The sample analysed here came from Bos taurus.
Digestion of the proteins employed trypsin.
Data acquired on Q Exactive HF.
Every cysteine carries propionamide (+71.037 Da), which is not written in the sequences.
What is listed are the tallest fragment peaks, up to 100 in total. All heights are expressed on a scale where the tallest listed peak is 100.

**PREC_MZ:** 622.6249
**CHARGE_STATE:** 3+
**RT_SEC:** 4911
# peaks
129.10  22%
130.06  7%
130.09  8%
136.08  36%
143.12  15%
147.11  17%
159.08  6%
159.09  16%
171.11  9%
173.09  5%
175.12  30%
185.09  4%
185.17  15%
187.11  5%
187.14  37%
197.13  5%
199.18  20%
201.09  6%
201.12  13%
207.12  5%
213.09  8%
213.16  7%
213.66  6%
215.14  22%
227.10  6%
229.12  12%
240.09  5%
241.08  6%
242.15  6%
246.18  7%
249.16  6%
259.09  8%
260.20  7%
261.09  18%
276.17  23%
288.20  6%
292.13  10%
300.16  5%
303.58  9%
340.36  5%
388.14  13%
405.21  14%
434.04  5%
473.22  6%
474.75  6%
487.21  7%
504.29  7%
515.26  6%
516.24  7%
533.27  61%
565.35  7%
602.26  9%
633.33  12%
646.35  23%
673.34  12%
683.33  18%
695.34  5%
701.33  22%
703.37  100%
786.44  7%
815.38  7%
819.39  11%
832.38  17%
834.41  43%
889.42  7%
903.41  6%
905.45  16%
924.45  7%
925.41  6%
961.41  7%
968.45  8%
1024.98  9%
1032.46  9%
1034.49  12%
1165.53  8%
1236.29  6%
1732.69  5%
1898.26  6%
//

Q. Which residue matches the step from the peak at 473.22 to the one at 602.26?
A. Delta = 129.04; match: glutamate (E) (residue mass 129.04).

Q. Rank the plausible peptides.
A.
- TLEEEVMEAMGIQETR (near certain)

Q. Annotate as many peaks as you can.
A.
- y6, 703.37
- y4, 533.27
- y7, 834.41
- a2, 187.14
- y1, 175.12
- y2, 276.17
- y5, 646.35
- b2, 215.14
- b6, 701.33
- internal-ME, 261.09
- b6-H2O, 683.33
- b7, 832.38
- y8, 905.45
- internal-GI-CO, 143.12
- y3, 405.21
- internal-EEE, 388.14
- internal-EV-CO, 201.12
- internal-EV, 229.12
- y9, 1034.49
- a6, 673.34
- b9, 1032.46
- b5, 602.26
- internal-GI, 171.11
- internal-EE, 259.09
- y10, 1165.53
- y4-NH3, 516.24
- b8, 961.41
- internal-EA, 201.09
- y4-H2O, 515.26
- internal-IQ, 242.15
- b4, 473.22
- internal-EE-H2O, 241.08
- internal-EA-CO, 173.09
- b2-H2O, 197.13

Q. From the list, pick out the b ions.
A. b2, b4, b5, b6, b7, b8 and b9.

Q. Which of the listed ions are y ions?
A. y1, y2, y3, y4, y5, y6, y7, y8, y9 and y10.

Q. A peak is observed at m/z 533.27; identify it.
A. The peak at m/z 533.27 is the ion y4, which here means the last 4 residues (QETR), charge 1+.